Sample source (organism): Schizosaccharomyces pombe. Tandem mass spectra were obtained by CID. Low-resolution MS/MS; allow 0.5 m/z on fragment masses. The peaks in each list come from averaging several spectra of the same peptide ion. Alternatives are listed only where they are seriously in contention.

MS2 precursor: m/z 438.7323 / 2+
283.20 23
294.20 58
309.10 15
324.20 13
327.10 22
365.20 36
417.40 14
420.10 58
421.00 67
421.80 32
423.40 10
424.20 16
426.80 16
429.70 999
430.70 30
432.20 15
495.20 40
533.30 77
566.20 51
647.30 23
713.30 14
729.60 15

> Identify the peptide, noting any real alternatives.
QTNPAAFK (0.99)

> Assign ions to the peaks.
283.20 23 unassigned
294.20 58 y2
309.10 15 unassigned
324.20 13 unassigned
327.10 22 b3-NH3
365.20 36 y3
417.40 14 unassigned
420.10 58 unassigned
421.00 67 unassigned
421.80 32 unassigned
423.40 10 unassigned
424.20 16 unassigned
426.80 16 unassigned
429.70 999 parent-H2O 2+
430.70 30 unassigned
432.20 15 unassigned
495.20 40 b5-NH3
533.30 77 y5
566.20 51 b6-NH3
647.30 23 y6
713.30 14 unassigned
729.60 15 unassigned

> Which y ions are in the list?
y2, y3, y5 and y6.

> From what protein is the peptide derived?
Uncharacterized mitochondrial carrier C1682.09c (SPCC1682.09c, O74439), residues 149 to 156.

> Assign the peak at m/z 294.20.
m/z 294.20 corresponds to y2, i.e. the last 2 residues (FK), charge 1+.